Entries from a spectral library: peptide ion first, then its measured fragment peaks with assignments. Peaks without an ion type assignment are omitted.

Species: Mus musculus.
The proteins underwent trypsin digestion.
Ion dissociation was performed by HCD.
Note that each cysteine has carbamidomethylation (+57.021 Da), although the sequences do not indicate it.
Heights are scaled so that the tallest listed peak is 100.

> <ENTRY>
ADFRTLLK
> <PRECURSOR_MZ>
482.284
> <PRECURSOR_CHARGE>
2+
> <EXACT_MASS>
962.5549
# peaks
mass=120.081;height=25 <immonium F>
mass=129.102;height=100 <y1-H2O+>
mass=130.086;height=91 <y1-NH3+>
mass=147.113;height=84 <y1+>
mass=159.076;height=8 <a2+>
mass=187.072;height=7 <b2+>
mass=260.197;height=18 <y2+>
mass=389.252;height=30 <y6++>
mass=405.224;height=11 <int. FRT>
mass=490.241;height=12 <b4+>
mass=518.308;height=29 <int. FRTL>
mass=563.293;height=6 <a5+>
mass=591.288;height=24 <b5+>
mass=676.377;height=29 <a6+>
mass=704.372;height=42 <b6+>
mass=777.497;height=10 <y6+>
mass=789.461;height=25 <a7+>
mass=817.456;height=17 <b7+>
mass=892.525;height=7 <y7+>
Confidence in the match: 99%